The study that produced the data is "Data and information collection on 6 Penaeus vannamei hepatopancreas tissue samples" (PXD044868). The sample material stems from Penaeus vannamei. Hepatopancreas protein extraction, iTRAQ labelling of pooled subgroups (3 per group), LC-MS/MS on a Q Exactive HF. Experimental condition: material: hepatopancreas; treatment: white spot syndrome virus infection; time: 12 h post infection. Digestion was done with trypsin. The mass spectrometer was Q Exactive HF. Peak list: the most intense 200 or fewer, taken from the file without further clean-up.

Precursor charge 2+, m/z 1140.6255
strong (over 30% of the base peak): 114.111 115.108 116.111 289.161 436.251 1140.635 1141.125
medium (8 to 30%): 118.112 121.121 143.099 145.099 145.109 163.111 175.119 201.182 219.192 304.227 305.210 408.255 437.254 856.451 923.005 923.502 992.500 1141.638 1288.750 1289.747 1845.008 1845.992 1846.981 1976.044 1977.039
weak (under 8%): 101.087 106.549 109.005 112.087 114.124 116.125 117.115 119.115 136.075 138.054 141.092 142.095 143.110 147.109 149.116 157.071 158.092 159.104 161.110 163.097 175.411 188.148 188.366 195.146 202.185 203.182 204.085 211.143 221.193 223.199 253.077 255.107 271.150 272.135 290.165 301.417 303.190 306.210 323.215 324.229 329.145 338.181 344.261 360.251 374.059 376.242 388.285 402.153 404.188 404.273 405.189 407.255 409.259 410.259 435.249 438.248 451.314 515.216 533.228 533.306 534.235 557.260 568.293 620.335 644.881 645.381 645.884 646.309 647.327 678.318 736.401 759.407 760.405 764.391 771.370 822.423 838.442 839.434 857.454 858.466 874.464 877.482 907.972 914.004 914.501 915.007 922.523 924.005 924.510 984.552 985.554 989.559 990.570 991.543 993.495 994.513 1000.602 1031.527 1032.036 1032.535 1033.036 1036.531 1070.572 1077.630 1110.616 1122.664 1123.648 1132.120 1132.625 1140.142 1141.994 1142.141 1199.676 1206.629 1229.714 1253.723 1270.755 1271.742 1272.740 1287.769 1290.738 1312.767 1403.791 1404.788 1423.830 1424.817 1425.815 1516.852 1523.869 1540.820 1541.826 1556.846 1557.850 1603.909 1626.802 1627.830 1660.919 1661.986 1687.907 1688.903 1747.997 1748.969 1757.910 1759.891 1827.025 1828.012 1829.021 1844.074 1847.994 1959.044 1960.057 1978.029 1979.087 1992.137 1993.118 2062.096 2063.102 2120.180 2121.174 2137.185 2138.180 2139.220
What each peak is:
m/z 175.119: y1
m/z 289.161: y2
m/z 404.188: y3
m/z 533.228: y4
m/z 646.309: y5
m/z 759.407: y6
m/z 856.451: y7
m/z 1288.750: y8
m/z 644.881: y8^2
m/z 1403.791: y9
m/z 1516.852: y10
m/z 1603.909: y11
m/z 1660.919: y12
m/z 874.464: y13^2
m/z 1845.008: y14
m/z 923.005: y14^2
m/z 436.251: b1
m/z 533.306: b2
m/z 620.335: b3
m/z 764.391: b5
m/z 877.482: b6
m/z 992.500: b7
m/z 1424.817: b8
m/z 1747.997: b11
m/z 158.092: y1-NH3
m/z 271.150: y2-H2O
m/z 272.135: y2-NH3
m/z 515.216: y4-H2O
m/z 838.442: y7-H2O
m/z 839.434: y7-NH3
m/z 1270.755: y8-H2O
m/z 1271.742: y8-NH3
m/z 1827.025: y14-H2O
m/z 914.004: y14-H2O^2
m/z 408.255: a1
m/z 736.401: a5
m/z 1132.120: p-NH3^2
m/z 211.143: int. PL
m/z 324.229: int. PLI
m/z 329.145: int. PSGS
m/z 557.260: int. PSGSLD
m/z 568.293: int. PLIED
m/z 112.087: Imm-R-NH3
m/z 305.210: tag ion
m/z 114.111: reporter ion
m/z 115.108: reporter ion
m/z 116.111: reporter ion
m/z 117.115: reporter ion
m/z 118.112: reporter ion
m/z 119.115: reporter ion
m/z 121.121: reporter ion
m/z 290.165: y2+i
m/z 306.210: tag ion+i
m/z 405.189: y3+i
m/z 409.259: a1+i
m/z 410.259: a1+2i
m/z 437.254: b1+i
m/z 534.235: y4+i
m/z 645.381: y8^2+i
m/z 645.884: y8^2+2i
m/z 760.405: y6+i
m/z 857.454: y7+i
m/z 914.501: y14-H2O^2+i
m/z 915.007: y14-H2O^2+2i
m/z 923.502: y14^2+i
m/z 924.005: y14^2+2i
m/z 924.510: y14^2+3i
m/z 993.495: b7+i
m/z 1132.625: p-NH3^2+i
m/z 1272.740: y8-NH3+i
m/z 1289.747: y8+i
m/z 1404.788: y9+i
m/z 1425.815: b8+i
m/z 1828.012: y14-H2O+i
m/z 1829.021: y14-H2O+2i
Hits:
  [+304.2054]-MPSGSLDK[+304.2054]PLIEDNR [99%]
Error: -1.8 ppm
Intensity explained: 62%
Backbone bonds with an ion: 14 of 14
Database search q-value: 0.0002
Taxon: Penaeus vannamei
Observed mass: 2279.236 Da